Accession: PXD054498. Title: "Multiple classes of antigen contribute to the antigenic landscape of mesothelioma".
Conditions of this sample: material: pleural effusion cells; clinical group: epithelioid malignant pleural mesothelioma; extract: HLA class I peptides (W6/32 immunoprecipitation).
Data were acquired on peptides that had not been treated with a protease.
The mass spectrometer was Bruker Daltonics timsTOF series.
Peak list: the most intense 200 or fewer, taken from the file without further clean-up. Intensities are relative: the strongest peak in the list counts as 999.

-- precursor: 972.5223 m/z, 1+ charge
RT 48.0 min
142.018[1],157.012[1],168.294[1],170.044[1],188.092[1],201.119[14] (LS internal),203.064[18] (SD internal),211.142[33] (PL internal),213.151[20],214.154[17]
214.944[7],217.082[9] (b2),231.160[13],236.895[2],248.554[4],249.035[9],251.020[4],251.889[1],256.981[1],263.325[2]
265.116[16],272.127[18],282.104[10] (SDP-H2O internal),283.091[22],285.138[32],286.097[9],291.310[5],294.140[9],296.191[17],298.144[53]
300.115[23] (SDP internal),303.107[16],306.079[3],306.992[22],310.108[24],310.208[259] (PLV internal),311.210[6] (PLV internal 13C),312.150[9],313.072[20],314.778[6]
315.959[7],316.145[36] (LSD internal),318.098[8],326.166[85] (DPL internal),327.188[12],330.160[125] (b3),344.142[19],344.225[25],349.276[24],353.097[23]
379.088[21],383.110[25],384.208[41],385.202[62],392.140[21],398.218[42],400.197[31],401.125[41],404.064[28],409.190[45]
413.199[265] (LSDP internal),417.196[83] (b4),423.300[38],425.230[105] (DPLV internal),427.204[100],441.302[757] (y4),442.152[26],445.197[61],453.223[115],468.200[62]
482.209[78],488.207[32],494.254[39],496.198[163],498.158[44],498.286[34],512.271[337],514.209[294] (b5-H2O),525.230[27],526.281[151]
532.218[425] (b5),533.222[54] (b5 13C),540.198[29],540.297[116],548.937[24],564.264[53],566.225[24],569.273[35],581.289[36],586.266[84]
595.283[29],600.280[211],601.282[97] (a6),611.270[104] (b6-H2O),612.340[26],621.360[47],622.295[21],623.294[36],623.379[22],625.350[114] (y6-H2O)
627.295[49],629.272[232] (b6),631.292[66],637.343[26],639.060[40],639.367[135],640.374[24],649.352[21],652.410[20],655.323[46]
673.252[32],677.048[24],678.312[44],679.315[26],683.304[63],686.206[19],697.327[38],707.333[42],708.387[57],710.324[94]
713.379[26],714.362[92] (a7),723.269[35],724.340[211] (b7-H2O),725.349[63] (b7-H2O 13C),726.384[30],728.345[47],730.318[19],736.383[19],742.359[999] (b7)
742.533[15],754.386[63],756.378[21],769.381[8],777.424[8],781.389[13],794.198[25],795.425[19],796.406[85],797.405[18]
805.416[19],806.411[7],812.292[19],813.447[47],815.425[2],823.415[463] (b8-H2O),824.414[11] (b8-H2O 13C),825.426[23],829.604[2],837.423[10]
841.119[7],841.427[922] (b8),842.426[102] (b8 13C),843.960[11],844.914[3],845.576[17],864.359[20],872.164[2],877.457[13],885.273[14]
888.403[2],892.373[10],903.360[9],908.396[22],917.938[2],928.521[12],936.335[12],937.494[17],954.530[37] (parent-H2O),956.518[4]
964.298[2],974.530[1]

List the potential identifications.
1. SELSDPLVL [99%]

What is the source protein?
Leukocyte immunoglobulin-like receptor subfamily B member 2 (LILRB2, Q8N423), residues 107 to 115.

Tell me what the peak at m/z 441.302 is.
m/z 441.302 is identified as y4, representing the last 4 residues (PLVL), charge 1+.

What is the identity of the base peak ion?
Ion b7 is the peak at m/z 742.359: the first 7 residues (SELSDPL), charge 1+.